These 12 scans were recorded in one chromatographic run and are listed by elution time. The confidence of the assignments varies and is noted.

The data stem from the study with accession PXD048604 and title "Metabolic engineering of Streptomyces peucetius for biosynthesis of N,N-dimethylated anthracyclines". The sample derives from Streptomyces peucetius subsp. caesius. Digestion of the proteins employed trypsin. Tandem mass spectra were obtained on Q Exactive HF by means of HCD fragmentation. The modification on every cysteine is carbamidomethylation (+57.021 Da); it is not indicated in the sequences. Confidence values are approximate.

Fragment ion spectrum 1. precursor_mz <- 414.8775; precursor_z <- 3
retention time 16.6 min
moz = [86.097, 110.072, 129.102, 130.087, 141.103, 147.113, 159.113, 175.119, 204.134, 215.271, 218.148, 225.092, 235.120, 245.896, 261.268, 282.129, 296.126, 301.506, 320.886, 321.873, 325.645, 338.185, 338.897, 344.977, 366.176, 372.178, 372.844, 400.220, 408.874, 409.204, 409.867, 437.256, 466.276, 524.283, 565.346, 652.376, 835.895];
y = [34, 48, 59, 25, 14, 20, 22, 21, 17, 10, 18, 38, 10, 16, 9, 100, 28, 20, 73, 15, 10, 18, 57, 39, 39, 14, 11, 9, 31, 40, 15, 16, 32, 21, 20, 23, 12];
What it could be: no reliable match

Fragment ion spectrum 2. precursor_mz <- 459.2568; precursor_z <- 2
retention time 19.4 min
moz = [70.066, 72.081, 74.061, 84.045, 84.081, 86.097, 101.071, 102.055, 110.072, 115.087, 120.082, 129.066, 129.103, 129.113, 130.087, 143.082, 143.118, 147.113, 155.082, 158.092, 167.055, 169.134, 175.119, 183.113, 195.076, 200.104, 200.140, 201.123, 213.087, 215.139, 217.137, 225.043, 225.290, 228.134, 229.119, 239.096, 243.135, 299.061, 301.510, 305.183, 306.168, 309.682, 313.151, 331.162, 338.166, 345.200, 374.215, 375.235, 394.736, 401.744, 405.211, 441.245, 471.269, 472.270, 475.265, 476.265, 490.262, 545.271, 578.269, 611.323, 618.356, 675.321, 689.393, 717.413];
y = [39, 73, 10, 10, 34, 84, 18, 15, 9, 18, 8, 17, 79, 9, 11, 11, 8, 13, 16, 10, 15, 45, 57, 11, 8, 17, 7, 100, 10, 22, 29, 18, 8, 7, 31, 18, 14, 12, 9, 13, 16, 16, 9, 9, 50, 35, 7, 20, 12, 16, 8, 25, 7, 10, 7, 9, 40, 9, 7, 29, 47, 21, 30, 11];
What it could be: {"DLAKDTVR": "95%"}
Chemical formula: C38H68N12O14
Bonds covered: 6 of 7
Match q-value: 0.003
Residues whose order the peaks leave open: T6-V7
Interpreted peaks:
175.119,y1
375.235,y3
490.262,y4
618.356,y5
309.682,y5 2+
689.393,y6
345.200,y6 2+
401.744,y7 2+
229.119,b2
158.092,y1-NH3
201.123,a2
200.140,internal-AK
72.081,immonium V
74.061,immonium T
84.081,immonium K-NH3
86.097,immonium L/I
129.113,immonium R

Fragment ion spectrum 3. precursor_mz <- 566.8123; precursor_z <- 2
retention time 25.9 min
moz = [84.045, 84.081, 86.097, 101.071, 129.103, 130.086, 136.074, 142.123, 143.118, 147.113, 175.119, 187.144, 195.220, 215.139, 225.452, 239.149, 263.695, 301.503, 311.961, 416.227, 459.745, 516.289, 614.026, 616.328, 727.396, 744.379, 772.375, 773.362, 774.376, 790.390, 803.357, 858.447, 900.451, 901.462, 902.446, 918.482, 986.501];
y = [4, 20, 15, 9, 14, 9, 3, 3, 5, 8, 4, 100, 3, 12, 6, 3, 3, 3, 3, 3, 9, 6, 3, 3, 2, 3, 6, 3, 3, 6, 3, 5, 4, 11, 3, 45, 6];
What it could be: {"TLGGIREMQK": "85%"}
Chemical formula: C47H85N15O15S
Bonds covered: 4 of 9
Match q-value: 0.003
Residues whose order the peaks leave open: G3-M8
Interpreted peaks:
147.113,y1
918.482,y8
459.745,y8 2+
516.289,y9 2+
215.139,b2
858.447,b8
986.501,b9
129.103,y1-H2O
130.086,y1-NH3
901.462,y8-NH3
187.144,a2
84.045,immonium E-H2O
84.081,immonium K-NH3
86.097,immonium L/I
101.071,immonium Q

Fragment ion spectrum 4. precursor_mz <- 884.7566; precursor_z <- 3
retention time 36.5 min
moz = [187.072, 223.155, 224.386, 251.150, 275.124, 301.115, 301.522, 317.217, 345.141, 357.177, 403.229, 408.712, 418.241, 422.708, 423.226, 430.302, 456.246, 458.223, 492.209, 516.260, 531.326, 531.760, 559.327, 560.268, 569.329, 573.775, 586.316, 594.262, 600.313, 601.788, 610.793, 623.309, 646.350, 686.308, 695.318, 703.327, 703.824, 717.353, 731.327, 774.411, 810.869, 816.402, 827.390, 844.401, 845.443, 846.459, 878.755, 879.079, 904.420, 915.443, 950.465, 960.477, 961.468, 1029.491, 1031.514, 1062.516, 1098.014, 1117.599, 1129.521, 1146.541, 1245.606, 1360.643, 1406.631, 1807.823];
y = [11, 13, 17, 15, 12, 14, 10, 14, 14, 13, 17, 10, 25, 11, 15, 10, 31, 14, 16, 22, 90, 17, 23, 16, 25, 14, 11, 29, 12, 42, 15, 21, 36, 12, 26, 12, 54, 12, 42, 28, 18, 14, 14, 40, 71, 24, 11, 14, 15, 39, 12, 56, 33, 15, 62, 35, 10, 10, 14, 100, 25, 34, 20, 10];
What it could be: {"NGEGVHHIAFGTADVDADAQDIRDK via the M+1 peak": "90%"}
Chemical formula: C111H171N35O41
Bonds covered: 19 of 24
Residues whose order the peaks leave open: N1-E3, G4-V5, R23-K25
Interpreted peaks:
418.241,y3
531.326,y4
646.350,y5
774.411,y6
845.443,y7
423.226,y7 2+
960.477,y8
1031.514,y9
516.260,y9 2+
1146.541,y10
573.775,y10 2+
1245.606,y11
623.309,y11 2+
1360.643,y12
1807.823,y17
904.420,y17 2+
1029.491,y19 2+
1098.014,y20 2+
301.115,b3
594.262,b6
731.327,b7
844.401,b8
422.708,b8 2+
915.443,b9
458.223,b9 2+
1062.516,b10
531.760,b10 2+
560.268,b11 2+
610.793,b12 2+
1406.631,b14
703.824,b14 2+
810.869,b16 2+
1129.521,y10-NH3
827.390,b8-NH3
601.788,b12-H2O 2+
695.318,b14-NH3 2+
703.327,a7
878.755,prec-NH3 3+
187.072,internal-GE
223.155,internal-HI-CO
251.150,internal-HI
275.124,internal-HH
345.141,internal-GTAD
357.177,internal-QDI

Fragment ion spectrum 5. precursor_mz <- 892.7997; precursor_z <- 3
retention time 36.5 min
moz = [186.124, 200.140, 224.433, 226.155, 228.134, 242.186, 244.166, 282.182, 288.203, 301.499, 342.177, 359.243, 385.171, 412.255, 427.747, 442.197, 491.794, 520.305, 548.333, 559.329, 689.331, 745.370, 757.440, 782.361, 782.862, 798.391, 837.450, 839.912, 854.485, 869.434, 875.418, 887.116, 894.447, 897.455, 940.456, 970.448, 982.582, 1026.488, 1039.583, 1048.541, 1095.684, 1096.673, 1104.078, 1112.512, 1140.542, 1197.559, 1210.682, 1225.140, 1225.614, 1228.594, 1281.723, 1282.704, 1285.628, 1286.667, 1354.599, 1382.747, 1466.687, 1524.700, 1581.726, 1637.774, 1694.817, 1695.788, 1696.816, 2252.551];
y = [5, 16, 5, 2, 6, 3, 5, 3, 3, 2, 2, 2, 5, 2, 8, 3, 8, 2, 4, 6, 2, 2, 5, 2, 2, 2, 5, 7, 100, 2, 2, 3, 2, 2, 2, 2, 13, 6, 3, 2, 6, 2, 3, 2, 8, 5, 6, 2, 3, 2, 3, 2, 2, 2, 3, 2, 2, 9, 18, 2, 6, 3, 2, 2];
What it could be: unknown

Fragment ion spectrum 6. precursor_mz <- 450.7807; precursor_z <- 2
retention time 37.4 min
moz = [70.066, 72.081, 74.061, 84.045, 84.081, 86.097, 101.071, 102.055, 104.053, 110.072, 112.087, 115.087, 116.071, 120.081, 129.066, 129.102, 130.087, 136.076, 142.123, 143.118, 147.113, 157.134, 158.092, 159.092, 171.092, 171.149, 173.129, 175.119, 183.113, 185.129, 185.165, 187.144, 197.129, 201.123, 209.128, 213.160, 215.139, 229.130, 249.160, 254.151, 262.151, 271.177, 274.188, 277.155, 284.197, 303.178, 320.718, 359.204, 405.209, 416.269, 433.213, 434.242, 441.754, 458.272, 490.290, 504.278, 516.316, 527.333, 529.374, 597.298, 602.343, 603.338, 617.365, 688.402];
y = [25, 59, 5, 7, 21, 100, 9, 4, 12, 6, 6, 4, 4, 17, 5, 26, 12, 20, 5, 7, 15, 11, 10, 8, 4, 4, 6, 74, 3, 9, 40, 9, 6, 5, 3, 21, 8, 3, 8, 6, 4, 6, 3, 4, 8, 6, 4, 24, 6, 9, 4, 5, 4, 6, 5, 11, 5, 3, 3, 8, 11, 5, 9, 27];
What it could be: {"VLALVTER": "65%"}
Interpreted peaks:
175.119,y1
405.209,y3
504.278,y4
617.365,y5
688.402,y6
213.160,b2
284.197,b3
158.092,y1-NH3
185.165,a2
157.134,internal-LA-CO
173.129,internal-VT-CO
183.113,internal-VT-H2O
185.129,internal-LA
201.123,internal-VT
72.081,immonium V
74.061,immonium T
84.045,immonium E-H2O
86.097,immonium L/I
102.055,immonium E
112.087,immonium R-NH3

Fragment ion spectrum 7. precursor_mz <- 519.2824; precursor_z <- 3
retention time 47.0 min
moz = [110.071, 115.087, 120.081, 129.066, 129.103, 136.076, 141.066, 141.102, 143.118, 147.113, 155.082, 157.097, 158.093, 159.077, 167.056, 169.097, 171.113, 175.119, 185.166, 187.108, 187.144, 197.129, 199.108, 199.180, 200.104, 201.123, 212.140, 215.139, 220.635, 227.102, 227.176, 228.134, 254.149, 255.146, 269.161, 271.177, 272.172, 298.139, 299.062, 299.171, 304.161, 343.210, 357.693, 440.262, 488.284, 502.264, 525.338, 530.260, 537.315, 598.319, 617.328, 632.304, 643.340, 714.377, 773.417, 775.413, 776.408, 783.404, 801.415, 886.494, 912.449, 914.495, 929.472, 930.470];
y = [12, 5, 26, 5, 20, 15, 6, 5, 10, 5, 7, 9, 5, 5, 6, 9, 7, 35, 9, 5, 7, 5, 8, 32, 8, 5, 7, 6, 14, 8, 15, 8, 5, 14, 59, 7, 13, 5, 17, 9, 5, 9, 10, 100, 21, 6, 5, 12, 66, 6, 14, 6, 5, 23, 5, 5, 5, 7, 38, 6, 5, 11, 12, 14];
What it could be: {"KAAEQLAAAQARGDR": "55%"}
Interpreted peaks:
175.119,y1
773.417,y7
643.340,y12 2+
714.377,y14 2+
271.177,b3
158.093,y1-NH3
254.149,b3-NH3
Looks chimeric with: LLVGAAVGASPEALER (3+), giving b2 227.176, y2 304.161, y4 488.284, y5 617.328, y7 801.415, y9 929.472

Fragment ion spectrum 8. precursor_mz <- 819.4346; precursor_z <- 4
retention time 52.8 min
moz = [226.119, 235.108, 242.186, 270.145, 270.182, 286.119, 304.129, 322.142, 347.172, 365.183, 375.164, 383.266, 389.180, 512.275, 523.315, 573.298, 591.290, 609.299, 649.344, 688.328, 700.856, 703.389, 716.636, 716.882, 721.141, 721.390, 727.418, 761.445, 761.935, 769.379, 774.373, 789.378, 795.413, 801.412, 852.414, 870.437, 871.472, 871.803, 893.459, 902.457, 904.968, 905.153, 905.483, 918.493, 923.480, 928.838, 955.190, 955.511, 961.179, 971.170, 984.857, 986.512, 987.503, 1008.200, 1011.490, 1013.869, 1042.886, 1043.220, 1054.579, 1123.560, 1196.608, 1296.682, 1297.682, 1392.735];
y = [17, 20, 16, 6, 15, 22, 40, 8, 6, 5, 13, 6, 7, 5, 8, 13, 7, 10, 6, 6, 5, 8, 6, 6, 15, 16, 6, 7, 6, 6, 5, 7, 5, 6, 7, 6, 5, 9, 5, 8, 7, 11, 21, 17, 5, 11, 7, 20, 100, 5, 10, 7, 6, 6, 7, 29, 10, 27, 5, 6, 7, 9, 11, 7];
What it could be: unknown

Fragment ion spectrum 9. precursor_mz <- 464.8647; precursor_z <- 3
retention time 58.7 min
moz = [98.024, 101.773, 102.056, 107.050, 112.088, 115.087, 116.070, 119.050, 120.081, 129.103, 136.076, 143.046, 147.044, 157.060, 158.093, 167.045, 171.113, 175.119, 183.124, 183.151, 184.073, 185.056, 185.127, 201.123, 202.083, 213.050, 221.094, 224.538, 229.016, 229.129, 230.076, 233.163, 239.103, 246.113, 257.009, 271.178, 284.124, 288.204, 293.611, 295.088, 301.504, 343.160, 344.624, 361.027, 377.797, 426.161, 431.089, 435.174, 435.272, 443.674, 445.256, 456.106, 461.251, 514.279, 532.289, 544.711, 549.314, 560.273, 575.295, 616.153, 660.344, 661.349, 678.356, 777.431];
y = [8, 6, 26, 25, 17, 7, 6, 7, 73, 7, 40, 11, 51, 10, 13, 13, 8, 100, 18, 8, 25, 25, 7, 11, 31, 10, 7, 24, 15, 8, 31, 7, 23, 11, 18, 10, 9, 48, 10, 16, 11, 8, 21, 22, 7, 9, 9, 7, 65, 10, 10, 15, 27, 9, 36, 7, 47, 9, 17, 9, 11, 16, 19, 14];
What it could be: no reliable match

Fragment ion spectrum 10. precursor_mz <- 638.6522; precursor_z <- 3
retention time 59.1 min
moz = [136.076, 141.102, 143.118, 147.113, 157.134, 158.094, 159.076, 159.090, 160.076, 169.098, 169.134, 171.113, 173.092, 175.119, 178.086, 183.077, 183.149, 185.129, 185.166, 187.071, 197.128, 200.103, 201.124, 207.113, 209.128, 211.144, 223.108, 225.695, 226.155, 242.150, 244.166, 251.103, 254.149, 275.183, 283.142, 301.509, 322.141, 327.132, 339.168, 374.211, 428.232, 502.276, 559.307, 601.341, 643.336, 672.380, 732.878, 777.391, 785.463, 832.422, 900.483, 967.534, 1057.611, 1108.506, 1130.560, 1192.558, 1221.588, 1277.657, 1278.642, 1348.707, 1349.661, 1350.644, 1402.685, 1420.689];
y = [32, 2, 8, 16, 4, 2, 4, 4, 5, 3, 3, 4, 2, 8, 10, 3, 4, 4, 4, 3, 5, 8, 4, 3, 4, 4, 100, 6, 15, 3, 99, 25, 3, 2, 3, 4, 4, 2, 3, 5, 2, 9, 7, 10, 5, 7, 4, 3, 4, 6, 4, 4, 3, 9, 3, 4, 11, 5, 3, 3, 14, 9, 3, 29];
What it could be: {"SYAQIFREFEGNLDPK": "80%"}
Interpreted peaks:
147.113,y1
244.166,y2
643.336,y6
732.878,y12 2+
832.422,y14 2+
251.103,b2
322.141,b3
226.155,y2-H2O
223.108,a2
159.076,internal-EG-CO
187.071,internal-EG
200.103,internal-AQ
242.150,internal-QI
136.076,immonium Y

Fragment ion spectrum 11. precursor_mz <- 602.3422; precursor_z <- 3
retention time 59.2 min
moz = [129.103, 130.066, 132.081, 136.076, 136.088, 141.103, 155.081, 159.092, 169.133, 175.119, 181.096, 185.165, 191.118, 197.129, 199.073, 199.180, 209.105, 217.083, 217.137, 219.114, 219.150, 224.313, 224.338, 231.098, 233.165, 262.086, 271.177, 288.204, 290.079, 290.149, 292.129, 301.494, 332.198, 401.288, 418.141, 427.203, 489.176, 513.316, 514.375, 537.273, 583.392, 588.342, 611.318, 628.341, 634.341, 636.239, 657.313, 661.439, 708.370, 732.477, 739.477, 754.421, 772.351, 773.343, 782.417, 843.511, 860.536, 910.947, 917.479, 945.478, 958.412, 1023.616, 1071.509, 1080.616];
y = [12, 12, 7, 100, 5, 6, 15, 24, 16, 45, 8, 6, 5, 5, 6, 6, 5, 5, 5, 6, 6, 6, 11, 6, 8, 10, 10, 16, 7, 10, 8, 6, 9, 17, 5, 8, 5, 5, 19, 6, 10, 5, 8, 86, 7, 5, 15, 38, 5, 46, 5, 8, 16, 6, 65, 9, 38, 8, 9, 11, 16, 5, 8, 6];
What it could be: none found
Part of the spectrum fits: CEQAFVLWDMVHDR (3+), giving y1 175.119, b2 290.079, y2 290.149, b3 418.141, y3 427.203, b4 489.176, y5 657.313, y8 1071.509

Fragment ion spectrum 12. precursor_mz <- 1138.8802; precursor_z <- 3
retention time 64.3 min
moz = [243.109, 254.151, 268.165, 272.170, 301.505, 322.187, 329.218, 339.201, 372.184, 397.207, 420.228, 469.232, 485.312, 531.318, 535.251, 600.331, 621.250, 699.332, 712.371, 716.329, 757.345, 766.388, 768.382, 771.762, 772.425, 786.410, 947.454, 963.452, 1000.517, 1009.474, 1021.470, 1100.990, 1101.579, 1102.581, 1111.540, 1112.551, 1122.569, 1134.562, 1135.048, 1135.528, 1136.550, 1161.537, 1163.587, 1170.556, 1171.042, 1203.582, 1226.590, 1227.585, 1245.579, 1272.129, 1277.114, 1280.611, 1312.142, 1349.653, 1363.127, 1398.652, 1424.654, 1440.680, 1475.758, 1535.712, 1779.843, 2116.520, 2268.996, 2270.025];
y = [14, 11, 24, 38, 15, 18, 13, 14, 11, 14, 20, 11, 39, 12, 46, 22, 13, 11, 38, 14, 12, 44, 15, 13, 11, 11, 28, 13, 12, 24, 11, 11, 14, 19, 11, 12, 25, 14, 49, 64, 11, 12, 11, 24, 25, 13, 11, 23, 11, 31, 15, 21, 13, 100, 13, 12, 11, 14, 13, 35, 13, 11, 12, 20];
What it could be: not identified